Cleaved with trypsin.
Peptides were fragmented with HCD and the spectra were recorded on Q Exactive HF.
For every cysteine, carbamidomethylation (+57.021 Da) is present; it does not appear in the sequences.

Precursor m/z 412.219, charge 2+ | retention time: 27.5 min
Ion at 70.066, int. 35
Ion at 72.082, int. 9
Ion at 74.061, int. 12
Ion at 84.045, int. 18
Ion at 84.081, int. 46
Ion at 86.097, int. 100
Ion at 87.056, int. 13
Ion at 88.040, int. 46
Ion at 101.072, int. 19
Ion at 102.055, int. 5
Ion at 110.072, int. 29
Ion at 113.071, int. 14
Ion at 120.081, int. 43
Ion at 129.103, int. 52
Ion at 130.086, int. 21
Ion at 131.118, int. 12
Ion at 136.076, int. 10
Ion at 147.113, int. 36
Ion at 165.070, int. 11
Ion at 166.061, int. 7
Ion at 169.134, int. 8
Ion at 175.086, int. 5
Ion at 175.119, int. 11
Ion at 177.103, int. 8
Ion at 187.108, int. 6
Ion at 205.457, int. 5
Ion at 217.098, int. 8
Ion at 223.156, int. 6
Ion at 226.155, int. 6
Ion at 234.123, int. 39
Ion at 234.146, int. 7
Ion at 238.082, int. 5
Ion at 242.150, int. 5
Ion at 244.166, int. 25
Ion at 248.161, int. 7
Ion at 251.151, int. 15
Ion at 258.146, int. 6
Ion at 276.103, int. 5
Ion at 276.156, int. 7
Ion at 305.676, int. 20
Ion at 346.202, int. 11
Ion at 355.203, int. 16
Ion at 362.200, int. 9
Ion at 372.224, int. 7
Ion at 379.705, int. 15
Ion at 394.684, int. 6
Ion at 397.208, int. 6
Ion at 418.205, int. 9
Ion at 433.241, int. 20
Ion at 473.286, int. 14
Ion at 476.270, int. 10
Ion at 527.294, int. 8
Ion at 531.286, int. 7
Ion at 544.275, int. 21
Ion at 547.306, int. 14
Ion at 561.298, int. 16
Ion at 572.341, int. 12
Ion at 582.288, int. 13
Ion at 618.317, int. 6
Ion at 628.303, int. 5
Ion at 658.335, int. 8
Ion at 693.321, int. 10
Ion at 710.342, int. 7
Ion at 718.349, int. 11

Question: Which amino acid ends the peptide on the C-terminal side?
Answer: K, lysine.

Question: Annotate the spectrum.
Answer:
| m/z | ion |
|---|---|
| 147.113 | y1 |
| 234.146 | y2 |
| 397.208 | y3 |
| 582.288 | y5 |
| 710.342 | y6 |
| 242.150 | b2 |
| 129.103 | y1-H2O |
| 130.086 | y1-NH3 |
| 693.321 | y6-NH3 |
| 84.045 | immonium Q-NH3 |
| 84.081 | immonium K-NH3 |
| 86.097 | immonium L/I |
| 87.056 | immonium N |
| 101.072 | immonium Q |
| 136.076 | immonium Y |

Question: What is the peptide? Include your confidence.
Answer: IQNAYSK
Chance of being right: 95%